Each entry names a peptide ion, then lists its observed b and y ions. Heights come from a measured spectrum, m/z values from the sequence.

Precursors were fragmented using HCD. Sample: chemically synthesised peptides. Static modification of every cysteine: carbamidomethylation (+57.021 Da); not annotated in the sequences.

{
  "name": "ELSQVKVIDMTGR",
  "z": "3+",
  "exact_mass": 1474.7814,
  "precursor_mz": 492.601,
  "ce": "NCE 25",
  "mzs": [175.119, 232.140, 232.618, 243.134, 290.131, 333.188, 346.673, 460.255, 464.229, 509.789, 557.293, 573.819, 579.255, 617.335, 692.340, 784.456, 791.408, 919.503],
  "intensities": [24, 79, 47, 94, 18, 301, 54, 232, 410, 236, 28, 98, 982, 1000, 273, 68, 108, 31],
  "ann": ["y1+", "y2+", "y4++", "b2+", "y5++", "y3+", "y6++", "y8++", "y4+", "y9++", "b5+", "y10++", "y5+", "y11++", "y6+", "b7+", "y7+", "y8+"]
}

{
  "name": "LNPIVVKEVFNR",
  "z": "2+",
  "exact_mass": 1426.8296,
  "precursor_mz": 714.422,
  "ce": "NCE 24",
  "mzs": [175.119, 228.134, 325.187, 436.230, 438.271, 495.790, 535.299, 537.340, 600.859, 636.408, 657.880, 664.341, 792.436, 891.505, 893.545, 990.573, 1103.657, 1200.710],
  "intensities": [14, 91, 40, 14, 49, 29, 31, 52, 1000, 37, 69, 97, 101, 156, 12, 152, 19, 107],
  "ann": ["y1+", "b2+", "b3+", "y3+", "b4+", "y8++", "y4+", "b5+", "y10++", "b6+", "y11++", "y5+", "y6+", "y7+", "b8+", "y8+", "y9+", "y10+"]
}

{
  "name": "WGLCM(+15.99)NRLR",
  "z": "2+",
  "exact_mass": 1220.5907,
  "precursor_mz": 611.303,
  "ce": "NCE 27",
  "mzs": [175.119, 244.108, 288.203, 357.192, 489.752, 934.402, 1047.486],
  "intensities": [1000, 402, 232, 239, 207, 137, 451],
  "ann": ["y1+", "b2+", "y2+", "b3+", "y7++", "b7+", "b8+"]
}